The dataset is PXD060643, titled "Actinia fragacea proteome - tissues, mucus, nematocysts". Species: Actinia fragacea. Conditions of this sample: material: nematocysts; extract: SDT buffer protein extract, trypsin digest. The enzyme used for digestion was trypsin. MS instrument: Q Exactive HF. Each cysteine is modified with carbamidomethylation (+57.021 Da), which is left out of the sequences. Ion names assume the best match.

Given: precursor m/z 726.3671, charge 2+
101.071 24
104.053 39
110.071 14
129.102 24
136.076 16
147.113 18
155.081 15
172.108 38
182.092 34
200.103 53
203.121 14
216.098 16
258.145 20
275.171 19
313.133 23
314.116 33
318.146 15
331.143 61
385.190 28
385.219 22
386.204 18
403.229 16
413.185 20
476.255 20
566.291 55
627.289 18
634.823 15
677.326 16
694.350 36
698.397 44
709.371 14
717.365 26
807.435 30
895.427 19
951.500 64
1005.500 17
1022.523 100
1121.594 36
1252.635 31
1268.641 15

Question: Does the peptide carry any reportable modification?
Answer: No, none to report.

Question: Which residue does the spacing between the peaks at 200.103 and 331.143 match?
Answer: The match is methionine (M): gap 131.040, residue mass 131.040.

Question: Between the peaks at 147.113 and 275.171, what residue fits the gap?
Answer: The spacing comes out at 128.058. That corresponds to glutamine (Q), residue mass 128.059.

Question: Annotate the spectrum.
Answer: 147.11 y1, 275.17 y2, 403.23 y3, 566.29 y4, 694.35 y5, 807.44 y6, 1022.52 y8, 1121.59 y9, 1252.64 y10, 200.10 b2, 331.14 b3, 129.10 y1-H2O, 258.15 y2-NH3, 385.22 y3-H2O, 386.20 y3-NH3, 677.33 y5-NH3, 1005.50 y8-NH3, 182.09 b2-H2O, 313.13 b3-H2O, 314.12 b3-NH3, 413.19 b4-NH3, 627.29 b6-H2O, 101.07 a1, 172.11 a2, 717.37 parent-H2O²⁺, 216.10 int SQ, 318.15 int MVS, 104.05 imm. M, 136.08 imm. Y

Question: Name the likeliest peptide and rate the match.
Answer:
1. QAMVSQIQYQQK (firm, 99%)

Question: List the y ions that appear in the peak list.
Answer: y1, y2, y3, y4, y5, y6, y8, y9 and y10.